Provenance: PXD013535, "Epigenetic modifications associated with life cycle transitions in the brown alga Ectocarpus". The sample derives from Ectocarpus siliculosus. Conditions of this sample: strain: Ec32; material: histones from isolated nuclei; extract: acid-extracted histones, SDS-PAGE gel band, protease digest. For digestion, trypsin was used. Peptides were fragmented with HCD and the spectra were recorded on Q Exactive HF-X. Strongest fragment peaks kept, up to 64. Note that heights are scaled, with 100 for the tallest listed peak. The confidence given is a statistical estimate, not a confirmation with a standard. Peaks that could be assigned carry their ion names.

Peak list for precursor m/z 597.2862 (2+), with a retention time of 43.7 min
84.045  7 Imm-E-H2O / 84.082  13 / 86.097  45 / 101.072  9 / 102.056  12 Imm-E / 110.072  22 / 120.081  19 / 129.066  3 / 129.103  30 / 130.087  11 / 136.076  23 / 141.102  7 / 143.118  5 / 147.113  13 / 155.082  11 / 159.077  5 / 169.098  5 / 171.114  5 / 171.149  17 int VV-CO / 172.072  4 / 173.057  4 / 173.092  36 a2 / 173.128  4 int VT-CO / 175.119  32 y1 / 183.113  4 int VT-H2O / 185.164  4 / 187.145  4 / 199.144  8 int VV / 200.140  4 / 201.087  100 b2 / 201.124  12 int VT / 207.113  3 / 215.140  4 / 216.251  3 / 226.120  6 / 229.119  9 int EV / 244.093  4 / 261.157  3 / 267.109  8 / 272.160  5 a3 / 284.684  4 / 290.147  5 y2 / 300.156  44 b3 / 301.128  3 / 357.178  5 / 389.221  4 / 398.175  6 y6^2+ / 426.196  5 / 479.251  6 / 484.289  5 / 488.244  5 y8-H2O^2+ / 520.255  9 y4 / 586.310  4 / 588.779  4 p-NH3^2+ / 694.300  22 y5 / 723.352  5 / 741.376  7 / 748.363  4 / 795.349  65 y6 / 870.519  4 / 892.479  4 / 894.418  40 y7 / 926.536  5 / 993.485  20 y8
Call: AEVVTC[+71.0371]MVDR (very likely, 90%)
Elemental formula: C48H84N14O17S2
Monoisotopic mass: 1192.5580 Da
Precursor error: -0.2 ppm
Intensity explained: 58%
Bonds covered: 7 of 9
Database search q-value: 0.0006
Observed mass: 1192.558 Da